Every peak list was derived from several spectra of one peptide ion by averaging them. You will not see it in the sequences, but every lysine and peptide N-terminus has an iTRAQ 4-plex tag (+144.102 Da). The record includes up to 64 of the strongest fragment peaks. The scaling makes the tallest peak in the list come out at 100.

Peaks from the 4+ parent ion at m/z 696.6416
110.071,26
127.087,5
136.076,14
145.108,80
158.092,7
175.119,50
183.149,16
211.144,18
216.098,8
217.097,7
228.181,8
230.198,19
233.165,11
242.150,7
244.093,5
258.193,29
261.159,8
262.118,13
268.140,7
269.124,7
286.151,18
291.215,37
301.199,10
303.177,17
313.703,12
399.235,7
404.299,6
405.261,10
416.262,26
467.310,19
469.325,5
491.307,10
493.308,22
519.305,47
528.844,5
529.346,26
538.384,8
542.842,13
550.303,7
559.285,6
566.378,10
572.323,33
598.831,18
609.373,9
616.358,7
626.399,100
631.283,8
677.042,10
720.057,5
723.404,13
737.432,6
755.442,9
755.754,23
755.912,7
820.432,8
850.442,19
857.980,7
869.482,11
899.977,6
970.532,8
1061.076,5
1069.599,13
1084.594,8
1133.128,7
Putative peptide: IFNPPKVPFRDDVTNEPLIQR (0.99)
Monoisotopic mass: 2782.5374 Da; Bond coverage: 15 of 20; Protein: Adenylate kinase 1 (AK1, Q8IJV6); Protein positions: 168-188; Species: Plasmodium falciparum; Stretches of unproven order: P5-K6, P8-D12
What each peak is:
110.071,26 "?"
127.087,5 "?"
136.076,14 "?"
145.108,80 "intact tag"
158.092,7 "y1-NH3"
175.119,50 "y1"
183.149,16 "int. PL-CO"
211.144,18 "int. PL"
216.098,8 "int. TN"
217.097,7 "?"
228.181,8 "?"
230.198,19 "a1"
233.165,11 "?"
242.150,7 "int. IQ"
244.093,5 "int. NE"
258.193,29 "b1"
261.159,8 "?"
262.118,13 "int. FN"
268.140,7 "?"
269.124,7 "?"
286.151,18 "y2-NH3"
291.215,37 "?"
301.199,10 "?"
303.177,17 "y2"
313.703,12 "y5(2+)"
399.235,7 "y3-NH3"
404.299,6 "?"
405.261,10 "b2"
416.262,26 "y3"
467.310,19 "int. PPK"
469.325,5 "int. PKV"
491.307,10 "a3"
493.308,22 "b6(2+)"
519.305,47 "b3"
528.844,5 "?"
529.346,26 "y4"
538.384,8 "?"
542.842,13 "b7(2+)"
550.303,7 "?"
559.285,6 "?"
566.378,10 "int. PPKV"
572.323,33 "b12(3+)"
598.831,18 "?"
609.373,9 "y5-NH3"
616.358,7 "b4"
626.399,100 "y5"
631.283,8 "int. PFRDD"
677.042,10 "b15(3+)"
720.057,5 "b16(3+)"
723.404,13 "y17(3+)"
737.432,6 "y6-H2O"
755.442,9 "y6"
755.754,23 "y18(3+)"
755.912,7 "?"
820.432,8 "?"
850.442,19 "y14(2+)"
857.980,7 "b12(2+)"
869.482,11 "y7"
899.977,6 "y15(2+)"
970.532,8 "y8"
1061.076,5 "?"
1069.599,13 "y9"
1084.594,8 "y17(2+)"
1133.128,7 "y18(2+)"

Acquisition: In terms of species, the sample is from Plasmodium falciparum. Fragmentation type: HCD.